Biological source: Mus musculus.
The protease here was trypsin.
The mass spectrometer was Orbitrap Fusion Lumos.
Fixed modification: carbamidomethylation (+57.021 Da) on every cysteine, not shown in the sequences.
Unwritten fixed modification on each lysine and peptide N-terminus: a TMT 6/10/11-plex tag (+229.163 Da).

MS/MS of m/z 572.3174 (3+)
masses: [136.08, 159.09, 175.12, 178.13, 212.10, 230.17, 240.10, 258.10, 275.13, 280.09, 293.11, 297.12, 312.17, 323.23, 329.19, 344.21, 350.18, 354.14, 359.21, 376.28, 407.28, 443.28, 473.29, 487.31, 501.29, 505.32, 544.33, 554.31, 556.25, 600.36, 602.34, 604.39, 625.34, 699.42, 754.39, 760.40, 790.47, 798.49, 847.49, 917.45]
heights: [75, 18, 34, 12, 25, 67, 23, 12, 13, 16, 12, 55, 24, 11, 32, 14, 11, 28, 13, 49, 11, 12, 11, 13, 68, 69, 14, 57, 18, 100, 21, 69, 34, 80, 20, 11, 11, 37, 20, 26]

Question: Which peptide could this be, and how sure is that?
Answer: AAEVVVYEAPQPGR (0.99)

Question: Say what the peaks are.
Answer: 600.36 b4, 699.42 b5, 136.08 immonium Y, 501.29 b3, 230.17 tag ion, 554.31 y5, 798.49 b6, 625.34 y6, 175.12 y1, 329.19 y3, 917.45 y8, 312.17 y3-NH3, 754.39 y7, 293.11 internal YE, 473.29 a3

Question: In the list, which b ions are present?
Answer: b3, b4, b5 and b6.

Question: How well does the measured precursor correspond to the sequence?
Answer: +3.0 ppm, based on a calculated m/z of 572.3157.

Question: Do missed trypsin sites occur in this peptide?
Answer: No missed sites.

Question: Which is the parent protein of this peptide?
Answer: Taperin (Tprn, A2AI08), residues 120 to 133.